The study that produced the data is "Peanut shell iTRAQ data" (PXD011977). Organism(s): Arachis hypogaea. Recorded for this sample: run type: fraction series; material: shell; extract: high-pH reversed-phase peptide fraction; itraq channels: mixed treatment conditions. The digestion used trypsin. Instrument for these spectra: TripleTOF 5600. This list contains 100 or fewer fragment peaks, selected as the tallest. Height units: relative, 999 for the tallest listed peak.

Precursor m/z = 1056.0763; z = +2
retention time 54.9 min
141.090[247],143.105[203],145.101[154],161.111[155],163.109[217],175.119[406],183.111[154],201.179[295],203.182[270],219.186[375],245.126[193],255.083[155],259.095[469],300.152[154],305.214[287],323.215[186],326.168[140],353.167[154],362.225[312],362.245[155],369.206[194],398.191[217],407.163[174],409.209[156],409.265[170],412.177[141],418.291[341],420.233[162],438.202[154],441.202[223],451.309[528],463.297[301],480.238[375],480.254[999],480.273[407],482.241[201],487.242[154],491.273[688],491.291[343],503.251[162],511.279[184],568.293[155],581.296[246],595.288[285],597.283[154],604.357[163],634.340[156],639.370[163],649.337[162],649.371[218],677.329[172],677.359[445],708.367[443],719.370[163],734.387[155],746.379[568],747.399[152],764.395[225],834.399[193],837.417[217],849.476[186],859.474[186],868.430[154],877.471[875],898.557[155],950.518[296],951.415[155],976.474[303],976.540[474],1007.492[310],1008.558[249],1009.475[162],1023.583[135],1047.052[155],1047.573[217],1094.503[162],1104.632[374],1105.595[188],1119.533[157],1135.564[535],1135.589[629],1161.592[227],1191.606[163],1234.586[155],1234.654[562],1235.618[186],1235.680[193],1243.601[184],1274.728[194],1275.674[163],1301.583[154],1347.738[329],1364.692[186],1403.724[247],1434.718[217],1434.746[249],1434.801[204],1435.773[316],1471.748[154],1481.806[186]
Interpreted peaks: y1 at 175.119 | y4 at 480.254 | y5 at 595.288 | y6 at 708.367 | y7 at 837.417 | y10 at 1135.564 | y10++ at 568.293 | y11 at 1234.654 | y12 at 1347.738 | y13 at 1434.746 | b2 at 491.273 | b3 at 677.359 | b4 at 764.395 | b5 at 877.471 | b6 at 976.540 | b9 at 1274.728 | b10 at 1403.724 | y2-NH3 at 245.126 | b4-H2O at 746.379 | b5-H2O at 859.474 | a3 at 649.371 | a5 at 849.476 | prec-H2O++ at 1047.052 | internal GLE at 300.152 | whole tag at 305.214
Top hit: [iTRAQ8plex]-GEWSIVQGLEIDAFSR
Match confidence: almost certain
Modified residues: an iTRAQ 8-plex tag on the N-terminus; Calculated monoisotopic mass: 2110.1002 Da; Precursor error: +17.9 ppm